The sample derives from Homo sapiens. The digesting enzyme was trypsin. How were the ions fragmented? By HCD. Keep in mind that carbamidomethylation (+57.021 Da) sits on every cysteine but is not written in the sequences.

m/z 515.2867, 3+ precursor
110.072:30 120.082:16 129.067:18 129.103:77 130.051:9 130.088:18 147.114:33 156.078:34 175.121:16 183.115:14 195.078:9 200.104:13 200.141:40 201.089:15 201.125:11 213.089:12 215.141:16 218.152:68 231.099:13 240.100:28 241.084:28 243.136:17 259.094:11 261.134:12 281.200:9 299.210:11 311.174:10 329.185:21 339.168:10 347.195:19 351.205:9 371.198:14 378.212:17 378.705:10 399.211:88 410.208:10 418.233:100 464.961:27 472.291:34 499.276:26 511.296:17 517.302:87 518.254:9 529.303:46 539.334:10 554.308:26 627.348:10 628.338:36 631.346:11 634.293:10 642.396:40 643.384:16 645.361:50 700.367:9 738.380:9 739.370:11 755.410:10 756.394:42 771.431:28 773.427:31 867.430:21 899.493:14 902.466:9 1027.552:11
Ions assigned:
147.114 y1
218.152 y2
347.195 y3
418.233 y4
517.302 y5
645.361 y6
773.427 y7
902.466 y8
200.141 b2
299.210 b3
529.303 b5
771.431 b7
899.493 b8
1027.552 b9
129.103 y1-18
130.088 y1-17
201.125 y2-17
329.185 y3-18
628.338 y6-17
756.394 y7-17
378.705 y7-17^2+
499.276 y9-18^2+
183.115 b2-17
281.200 b3-18
511.296 b5-18
201.089 internal AQ[+0.9840]
213.089 internal TE-18
215.141 internal EL-28
231.099 internal TE
243.136 internal EL
371.198 internal LEQ
Interpretation: AKVTELEQQVAQ[+0.9840]AK, 99%
Modified residues: deamidation on Q12; Error: +8.4 ppm; Bonds covered: 11 of 13; Species: Homo sapiens; Precursor neutral mass: 1542.838 Da; Order not fixed by the main ion series: A1-K2, T4-E5